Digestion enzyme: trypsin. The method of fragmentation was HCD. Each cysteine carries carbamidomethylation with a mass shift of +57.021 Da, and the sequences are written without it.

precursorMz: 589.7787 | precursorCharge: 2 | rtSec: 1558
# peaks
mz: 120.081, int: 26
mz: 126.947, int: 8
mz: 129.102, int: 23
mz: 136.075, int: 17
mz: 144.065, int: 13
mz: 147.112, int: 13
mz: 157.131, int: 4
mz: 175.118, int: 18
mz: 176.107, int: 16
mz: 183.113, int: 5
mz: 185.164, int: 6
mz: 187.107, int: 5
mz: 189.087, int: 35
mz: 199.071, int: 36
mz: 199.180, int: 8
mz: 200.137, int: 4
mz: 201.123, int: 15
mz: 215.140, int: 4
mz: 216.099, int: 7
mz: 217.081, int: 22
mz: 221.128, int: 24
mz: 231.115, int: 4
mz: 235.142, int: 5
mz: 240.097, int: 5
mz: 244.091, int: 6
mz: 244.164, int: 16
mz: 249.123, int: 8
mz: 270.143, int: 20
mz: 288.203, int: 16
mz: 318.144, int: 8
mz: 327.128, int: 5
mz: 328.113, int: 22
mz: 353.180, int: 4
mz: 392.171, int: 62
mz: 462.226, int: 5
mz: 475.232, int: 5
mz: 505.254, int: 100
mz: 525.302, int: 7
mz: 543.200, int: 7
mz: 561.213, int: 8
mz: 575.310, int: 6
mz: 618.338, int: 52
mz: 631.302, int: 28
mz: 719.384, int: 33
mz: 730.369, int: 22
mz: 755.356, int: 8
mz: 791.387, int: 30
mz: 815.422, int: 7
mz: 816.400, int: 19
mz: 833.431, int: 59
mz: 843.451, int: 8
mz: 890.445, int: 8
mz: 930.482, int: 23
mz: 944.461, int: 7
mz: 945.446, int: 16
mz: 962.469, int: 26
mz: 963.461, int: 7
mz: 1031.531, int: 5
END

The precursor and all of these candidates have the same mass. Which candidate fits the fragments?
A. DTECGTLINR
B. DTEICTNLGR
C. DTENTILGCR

Selected: C, DTENTILGCR. b and y ions matched in the spectrum: 4 for A, 4 for B and 9 for C.

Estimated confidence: 99%
Fragment matches:
175.118: y1
189.087: a2
199.071: b2-H2O
215.140: internal-TI
216.099: internal-NT
217.081: b2
244.091: internal-EN
328.113: b3-H2O
392.171: y3
505.254: y4
543.200: b5-H2O
561.213: b5
618.338: y5
719.384: y6
815.422: y7-H2O
816.400: y7-NH3
833.431: y7
944.461: y8-H2O
945.446: y8-NH3
962.469: y8